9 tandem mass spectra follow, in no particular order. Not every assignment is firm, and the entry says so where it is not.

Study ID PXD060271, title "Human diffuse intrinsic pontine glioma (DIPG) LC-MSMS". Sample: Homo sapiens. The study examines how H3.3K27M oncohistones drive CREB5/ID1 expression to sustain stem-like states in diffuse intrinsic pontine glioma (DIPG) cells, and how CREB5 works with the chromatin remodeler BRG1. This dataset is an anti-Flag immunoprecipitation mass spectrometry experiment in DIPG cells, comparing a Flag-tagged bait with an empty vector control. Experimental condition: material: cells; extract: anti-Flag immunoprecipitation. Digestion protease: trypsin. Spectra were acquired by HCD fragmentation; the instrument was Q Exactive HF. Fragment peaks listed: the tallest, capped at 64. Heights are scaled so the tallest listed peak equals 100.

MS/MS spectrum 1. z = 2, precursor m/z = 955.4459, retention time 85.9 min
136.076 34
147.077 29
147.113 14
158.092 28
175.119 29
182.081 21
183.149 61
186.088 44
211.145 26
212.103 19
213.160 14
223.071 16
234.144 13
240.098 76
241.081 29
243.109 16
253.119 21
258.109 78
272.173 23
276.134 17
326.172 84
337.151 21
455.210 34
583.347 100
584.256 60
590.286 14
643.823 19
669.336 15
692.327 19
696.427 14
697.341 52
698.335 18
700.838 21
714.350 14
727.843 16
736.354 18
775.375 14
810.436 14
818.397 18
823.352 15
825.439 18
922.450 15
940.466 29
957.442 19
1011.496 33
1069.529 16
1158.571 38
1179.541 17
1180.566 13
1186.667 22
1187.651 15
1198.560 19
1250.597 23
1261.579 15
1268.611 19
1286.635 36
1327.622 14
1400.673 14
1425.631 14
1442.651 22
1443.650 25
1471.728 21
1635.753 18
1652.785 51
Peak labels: 182.081 (y1); 253.119 (y2); 1069.529 (y9); 1327.622 (y11); 1442.651 (y12); 1652.785 (y14); 258.109 (b2); 1268.611 (b11); 1180.566 (y10-H2O); 1425.631 (y12-NH3); 1635.753 (y14-NH3); 240.098 (b2-H2O); 241.081 (b2-NH3); 337.151 (b3-H2O); 823.352 (b7-H2O); 590.286 (b10-H2O(2+)); 1250.597 (b11-H2O); 326.172 (PLD internal); 584.256 (PLDEE internal); 697.341 (PLDEEL internal); 136.076 (imm(Y)); 1443.650 (y12+i)
Candidate peptides:
1. EQPLDEELKDAFQNAY (99%)
Chemical formula: C84H124N20O31
Species: Homo sapiens

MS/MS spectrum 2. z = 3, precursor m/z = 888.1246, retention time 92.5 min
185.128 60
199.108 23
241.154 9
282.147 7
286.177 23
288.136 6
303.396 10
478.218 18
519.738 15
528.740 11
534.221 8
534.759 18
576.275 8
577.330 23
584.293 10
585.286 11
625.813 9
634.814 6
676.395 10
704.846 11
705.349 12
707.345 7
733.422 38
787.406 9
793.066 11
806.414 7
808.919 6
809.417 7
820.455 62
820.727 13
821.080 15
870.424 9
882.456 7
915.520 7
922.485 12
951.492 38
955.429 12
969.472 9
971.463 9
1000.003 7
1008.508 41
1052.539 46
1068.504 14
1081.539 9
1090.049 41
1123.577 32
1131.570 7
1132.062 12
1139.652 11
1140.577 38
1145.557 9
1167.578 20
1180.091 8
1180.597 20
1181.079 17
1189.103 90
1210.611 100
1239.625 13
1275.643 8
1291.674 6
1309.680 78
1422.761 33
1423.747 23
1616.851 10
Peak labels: 577.330 (y5); 676.395 (y6); 733.422 (y7); 820.455 (y8); 951.492 (y9); 1052.539 (y10); 1123.577 (y11); 1210.611 (y12); 1309.680 (y13); 1422.761 (y14); 1616.851 (y15); 808.919 (y15(2+)); 922.485 (y17(2+)); 1008.508 (y19(2+)); 1090.049 (y20(2+)); 1140.577 (y21(2+)); 1189.103 (y22(2+)); 793.066 (y22(3+)); 1239.625 (y23(2+)); 185.128 (b2); 286.177 (b3); 1291.674 (y13-H2O); 1000.003 (y19-NH3(2+)); 1081.539 (y20-NH3(2+)); 1131.570 (y21-H2O(2+)); 1132.062 (y21-NH3(2+)); 1180.091 (y22-H2O(2+)); 1180.597 (y22-NH3(2+)); 882.456 (parent-NH3(3+)); 199.108 (TP internal); 534.221 (PTYGD internal); 809.417 (y15(2+)+i)
Candidate peptides:
1. LATPTYGDLNH[Carbamidomethyl]LVSATMSGVTTSLR (90%)
Chemical formula: C114H188N32O39S
Species: Homo sapiens

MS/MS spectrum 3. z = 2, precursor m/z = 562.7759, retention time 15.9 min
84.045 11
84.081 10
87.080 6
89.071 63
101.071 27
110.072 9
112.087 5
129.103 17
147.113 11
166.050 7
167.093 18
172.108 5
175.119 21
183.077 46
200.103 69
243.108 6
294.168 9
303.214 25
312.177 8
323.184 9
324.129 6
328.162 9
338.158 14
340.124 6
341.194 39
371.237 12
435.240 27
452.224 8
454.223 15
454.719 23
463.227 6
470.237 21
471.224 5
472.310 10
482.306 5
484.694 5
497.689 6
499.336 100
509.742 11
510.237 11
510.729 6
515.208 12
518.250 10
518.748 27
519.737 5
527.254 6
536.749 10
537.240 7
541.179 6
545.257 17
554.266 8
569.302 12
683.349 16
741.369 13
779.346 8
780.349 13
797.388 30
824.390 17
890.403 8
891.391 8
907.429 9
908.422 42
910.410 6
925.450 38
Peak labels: 147.113 (y1); 341.194 (y2); 470.237 (y3); 569.302 (y4); 683.349 (y5); 797.388 (y6); 925.450 (y7); 463.227 (y7(2+)); 527.254 (y8(2+)); 200.103 (b2); 328.162 (b3); 129.103 (y1-H2O); 323.184 (y2-H2O); 452.224 (y3-H2O); 907.429 (y7-H2O); 908.422 (y7-NH3); 454.223 (y7-H2O(2+)); 454.719 (y7-NH3(2+)); 518.250 (y8-H2O(2+)); 518.748 (y8-NH3(2+)); 183.077 (b2-NH3); 172.108 (a2); 554.266 (parent-NH3(2+)); 243.108 (QN internal); 324.129 (EH[Carbamidomethyl] internal); 537.240 (NVEH[Carbamidomethyl] internal); 84.045 (imm(E-H2O)); 84.081 (imm(K-NH3)); 101.071 (imm(Q)); 110.072 (imm(H))
Candidate peptides:
1. AQQNNVEH[Carbamidomethyl]K (75%)
2. something unlisted (25%)

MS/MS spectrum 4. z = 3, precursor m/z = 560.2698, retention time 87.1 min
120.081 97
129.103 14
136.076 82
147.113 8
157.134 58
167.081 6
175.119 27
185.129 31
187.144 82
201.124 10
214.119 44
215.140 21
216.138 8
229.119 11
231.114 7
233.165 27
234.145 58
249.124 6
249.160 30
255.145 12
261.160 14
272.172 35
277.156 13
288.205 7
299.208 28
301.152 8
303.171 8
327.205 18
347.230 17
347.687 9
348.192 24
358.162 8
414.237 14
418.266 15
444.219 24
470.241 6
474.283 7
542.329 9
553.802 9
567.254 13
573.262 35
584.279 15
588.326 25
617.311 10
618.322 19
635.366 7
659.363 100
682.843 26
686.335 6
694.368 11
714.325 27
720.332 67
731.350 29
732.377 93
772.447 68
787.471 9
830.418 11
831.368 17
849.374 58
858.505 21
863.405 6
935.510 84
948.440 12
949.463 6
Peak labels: 175.119 (y1); 272.172 (y2); 444.219 (y3); 573.262 (y4); 720.332 (y5); 849.374 (y6); 948.440 (y7); 584.279 (b6); 731.350 (b7); 830.418 (b8); 255.145 (y2-NH3); 831.368 (y6-H2O); 567.254 (b6-NH3); 714.325 (b7-NH3); 470.241 (PPGFA internal); 617.311 (PPGFAF internal); 120.081 (imm(F))
Candidate peptides:
1. NPPGFAFVEFED[Carbamidomethyl]PR (70%)
2. something unlisted (30%)

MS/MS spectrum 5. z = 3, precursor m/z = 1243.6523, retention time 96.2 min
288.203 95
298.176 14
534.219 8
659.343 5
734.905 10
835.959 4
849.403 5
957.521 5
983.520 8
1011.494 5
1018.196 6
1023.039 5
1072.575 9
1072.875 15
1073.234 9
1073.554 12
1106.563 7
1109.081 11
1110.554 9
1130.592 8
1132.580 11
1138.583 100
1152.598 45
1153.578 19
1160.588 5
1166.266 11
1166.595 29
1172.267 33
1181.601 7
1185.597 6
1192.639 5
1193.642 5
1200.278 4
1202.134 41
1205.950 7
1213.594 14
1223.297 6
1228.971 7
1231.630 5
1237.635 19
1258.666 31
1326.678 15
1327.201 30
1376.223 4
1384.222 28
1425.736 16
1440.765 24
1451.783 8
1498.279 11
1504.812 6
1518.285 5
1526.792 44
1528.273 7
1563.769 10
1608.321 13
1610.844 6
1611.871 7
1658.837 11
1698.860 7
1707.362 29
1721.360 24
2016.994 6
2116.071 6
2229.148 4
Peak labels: 288.203 (y2); 983.520 (y9); 1130.592 (y10); 734.905 (y13(2+)); 835.959 (y15(2+)); 957.521 (y18(2+)); 1023.039 (y19(2+)); 1073.554 (y20(2+)); 1109.081 (y21(2+)); 1152.598 (y22(2+)); 1202.134 (y23(2+)); 1258.666 (y24(2+)); 1327.201 (y25(2+)); 1384.222 (y26(2+)); 1440.765 (y27(2+)); 1498.279 (y28(2+)); 1526.792 (y29(2+)); 1608.321 (y30(2+)); 1658.837 (y31(2+)); 1707.362 (y32(2+)); 1138.583 (y32(3+)); 1172.267 (y33(3+)); 1205.950 (y34(3+)); 849.403 (b8); 1213.594 (b11); 1326.678 (b12); 1425.736 (b13); 1721.360 (b33(2+)); 1451.783 (y13-NH3); 1518.285 (y29-NH3(2+)); 1698.860 (y32-NH3(2+)); 298.176 (b3-H2O); 659.343 (b6-H2O); 1185.597 (a11); 1237.635 (parent-H2O(3+)); 534.219 (PTYGD internal)
Candidate peptides:
1. LTTPTYGDLNHLVSATMSGVTTS[Dehydrated]LRFPGQLNADLR (70%)
2. LTTPTYGDLNHLVSATMSGVT[Dehydrated]TSLRFPGQLNADLR (5%)
3. LTTPTYGDLNHLVSATMSGVTT[Dehydrated]SLRFPGQLNADLR (5%)
4. something unlisted (20%)
Species: Homo sapiens

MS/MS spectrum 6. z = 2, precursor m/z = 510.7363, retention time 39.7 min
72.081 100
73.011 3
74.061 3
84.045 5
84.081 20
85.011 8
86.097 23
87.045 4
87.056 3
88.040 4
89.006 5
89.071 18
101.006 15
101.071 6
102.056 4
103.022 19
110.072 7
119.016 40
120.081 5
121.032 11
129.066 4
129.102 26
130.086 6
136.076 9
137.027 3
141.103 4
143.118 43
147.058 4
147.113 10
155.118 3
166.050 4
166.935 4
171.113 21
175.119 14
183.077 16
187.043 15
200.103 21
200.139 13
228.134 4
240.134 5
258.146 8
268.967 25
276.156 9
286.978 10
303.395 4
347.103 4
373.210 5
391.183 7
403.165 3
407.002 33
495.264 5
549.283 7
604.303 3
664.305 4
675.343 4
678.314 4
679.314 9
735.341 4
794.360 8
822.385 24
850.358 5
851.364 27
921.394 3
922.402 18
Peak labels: none
Candidate peptides: no confident match

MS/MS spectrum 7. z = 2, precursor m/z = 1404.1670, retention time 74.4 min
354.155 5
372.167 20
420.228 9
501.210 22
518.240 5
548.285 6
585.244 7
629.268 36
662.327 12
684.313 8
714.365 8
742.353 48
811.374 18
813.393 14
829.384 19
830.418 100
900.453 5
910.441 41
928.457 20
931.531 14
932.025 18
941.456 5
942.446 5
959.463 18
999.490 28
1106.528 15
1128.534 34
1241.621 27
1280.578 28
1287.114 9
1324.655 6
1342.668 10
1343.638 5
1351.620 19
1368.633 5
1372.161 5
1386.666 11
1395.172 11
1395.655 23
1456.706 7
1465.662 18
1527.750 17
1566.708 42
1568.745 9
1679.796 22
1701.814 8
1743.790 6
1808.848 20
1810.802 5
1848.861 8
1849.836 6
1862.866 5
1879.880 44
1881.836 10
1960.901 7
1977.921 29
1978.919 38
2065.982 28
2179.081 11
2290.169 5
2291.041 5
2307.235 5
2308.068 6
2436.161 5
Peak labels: 1280.578 (y10); 1351.620 (y11); 1465.662 (y12); 1566.708 (y13); 1679.796 (y14); 1808.848 (y15); 1879.880 (y16); 2065.982 (y18); 2179.081 (y19); 2436.161 (y21); 1287.114 (y22(2+)); 1368.633 (y23(2+)); 372.167 (b3); 501.210 (b4); 629.268 (b5); 742.353 (b6); 829.384 (b7); 928.457 (b8); 999.490 (b9); 1128.534 (b10); 1241.621 (b11); 1342.668 (b12); 1456.706 (b13); 1527.750 (b14); 1862.866 (y16-NH3); 354.155 (b3-H2O); 811.374 (b7-H2O); 910.441 (b8-H2O); 1324.655 (b12-H2O); 1395.172 (parent-H2O(2+)); 1395.655 (parent-NH3(2+))
Candidate peptides:
1. AYHEQLSVAEITNAC[Carbamidomethyl]FEPANQM[Carbamidomethyl]VK (40%)
2. AYHEQLSVAEITNAC[Carbamidomethyl]FE[Carbamidomethyl]PANQMVK (30%)
3. something unlisted (30%)

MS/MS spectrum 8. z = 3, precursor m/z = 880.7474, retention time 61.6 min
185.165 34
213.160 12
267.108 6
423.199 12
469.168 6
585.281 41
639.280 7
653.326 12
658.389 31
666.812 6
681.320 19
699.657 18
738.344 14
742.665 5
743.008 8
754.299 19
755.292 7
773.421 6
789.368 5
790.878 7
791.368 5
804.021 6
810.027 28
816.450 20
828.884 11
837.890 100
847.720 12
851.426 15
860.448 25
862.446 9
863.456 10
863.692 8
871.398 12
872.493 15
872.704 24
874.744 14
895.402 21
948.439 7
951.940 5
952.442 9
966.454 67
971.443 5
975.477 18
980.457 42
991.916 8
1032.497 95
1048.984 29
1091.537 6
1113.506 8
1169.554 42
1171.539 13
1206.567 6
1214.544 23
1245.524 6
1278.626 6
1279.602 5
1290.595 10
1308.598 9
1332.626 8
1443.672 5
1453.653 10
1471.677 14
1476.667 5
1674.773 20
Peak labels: 658.389 (y5); 773.421 (y6); 860.448 (y7); 975.477 (y8); 1032.497 (y9); 1169.554 (y10); 585.281 (y10(2+)); 1332.626 (y11); 666.812 (y11(2+)); 1476.667 (y13); 789.368 (y14(2+)); 1674.773 (y15); 837.890 (y15(2+)); 895.402 (y16(2+)); 951.940 (y17(2+)); 980.457 (y18(2+)); 1048.984 (y19(2+)); 1113.506 (y20(2+)); 1214.544 (y22(2+)); 810.027 (y22(3+)); 847.720 (y23(3+)); 213.160 (b2); 681.320 (b6); 738.344 (b7); 851.426 (b8); 966.454 (b9); 1308.598 (b13); 1471.677 (b14); 991.916 (b19(2+)); 828.884 (y15-H2O(2+)); 971.443 (y18-H2O(2+)); 948.439 (b9-H2O); 1290.595 (b13-H2O); 1453.653 (b14-H2O); 185.165 (a2); 653.326 (a6); 1443.672 (a14); 874.744 (parent-H2O(3+)); 267.108 (EH internal); 423.199 (HGID internal); 469.168 (SDEH internal); 952.442 (y17(2+)+i)
Candidate peptides:
1. VISDEHGIDPTGSYHGDSDLQLER (99%)
Chemical formula: C111H170N32O43

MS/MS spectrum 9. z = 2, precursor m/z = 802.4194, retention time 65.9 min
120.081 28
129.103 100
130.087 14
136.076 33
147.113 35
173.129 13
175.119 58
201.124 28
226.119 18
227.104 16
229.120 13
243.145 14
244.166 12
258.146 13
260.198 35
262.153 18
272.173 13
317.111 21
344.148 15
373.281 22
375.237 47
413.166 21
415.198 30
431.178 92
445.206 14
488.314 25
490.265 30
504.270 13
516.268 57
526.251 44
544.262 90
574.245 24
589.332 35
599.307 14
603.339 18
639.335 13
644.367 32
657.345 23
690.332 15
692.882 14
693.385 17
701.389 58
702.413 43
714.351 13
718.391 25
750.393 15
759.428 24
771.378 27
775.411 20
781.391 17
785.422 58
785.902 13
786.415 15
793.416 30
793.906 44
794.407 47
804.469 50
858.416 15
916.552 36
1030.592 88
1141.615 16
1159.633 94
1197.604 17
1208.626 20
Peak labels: 175.119 (y1); 262.153 (y2); 375.237 (y3); 490.265 (y4); 589.332 (y5); 702.413 (y6); 916.552 (y8); 1030.592 (y9); 1159.633 (y10); 644.367 (y11(2+)); 701.389 (y12(2+)); 317.111 (b3); 445.206 (b4); 574.245 (b5); 1141.615 (y10-H2O); 692.882 (y12-NH3(2+)); 750.393 (y13-NH3(2+)); 793.416 (parent-H2O(2+)); 793.906 (parent-NH3(2+)); 693.385 (y12-NH3(2+)+i); 794.407 (parent-NH3(2+)+i)
Candidate peptides:
1. SN[Deamidated]NKENITIVDISR (95%)
Chemical formula: C66H114N20O26
Species: Homo sapiens